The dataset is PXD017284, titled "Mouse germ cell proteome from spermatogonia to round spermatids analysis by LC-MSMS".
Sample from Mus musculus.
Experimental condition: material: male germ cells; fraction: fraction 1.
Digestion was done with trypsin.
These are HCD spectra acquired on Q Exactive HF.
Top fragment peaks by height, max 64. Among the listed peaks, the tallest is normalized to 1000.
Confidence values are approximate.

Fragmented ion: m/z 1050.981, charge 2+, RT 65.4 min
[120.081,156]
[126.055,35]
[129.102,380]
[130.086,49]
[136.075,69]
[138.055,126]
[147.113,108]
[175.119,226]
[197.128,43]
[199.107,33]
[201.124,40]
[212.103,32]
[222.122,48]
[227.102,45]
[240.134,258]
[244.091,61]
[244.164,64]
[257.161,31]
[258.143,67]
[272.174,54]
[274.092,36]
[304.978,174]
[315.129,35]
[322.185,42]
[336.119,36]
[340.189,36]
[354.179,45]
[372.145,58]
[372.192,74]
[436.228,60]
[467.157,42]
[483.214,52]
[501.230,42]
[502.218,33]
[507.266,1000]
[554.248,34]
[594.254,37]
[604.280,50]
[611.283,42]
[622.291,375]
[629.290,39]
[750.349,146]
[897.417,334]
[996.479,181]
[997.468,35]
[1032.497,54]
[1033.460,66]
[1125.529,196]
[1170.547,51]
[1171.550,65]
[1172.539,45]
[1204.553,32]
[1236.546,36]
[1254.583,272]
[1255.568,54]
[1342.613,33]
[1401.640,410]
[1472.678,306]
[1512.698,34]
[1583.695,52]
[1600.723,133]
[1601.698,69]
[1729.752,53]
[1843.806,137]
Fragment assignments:
ion	m/z
imm. F	120.081
y1	175.119
b2-H2O	240.134
int(NE)	244.091
b2	258.143
int(QN[Deamidated]A)	315.129
y2	322.185
b3-H2O	354.179
b3	372.192
y3	436.228
b4-H2O	483.214
b4	501.230
y4	507.266
b10-NH3++	594.254
b5-H2O	611.283
y5	622.291
b5	629.290
y6	750.349
y7	897.417
y8	996.479
y9	1125.529
b10	1204.553
y10-H2O	1236.546
y10	1254.583
y11	1401.640
y12	1472.678
y13-NH3	1583.695
y13	1600.723
y14	1729.752
y15	1843.806
ID: EKNEQAFEEVFQN[Deamidated]ANFR, 99%
Elemental formula: C92H133N25O32
Theoretical neutral mass: 2099.9548 Da
Explained intensity: 69%
Bonds covered: 15 of 16
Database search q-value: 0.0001
Observed mass: 2099.947 Da
Residues the ladder does not order: E1-K2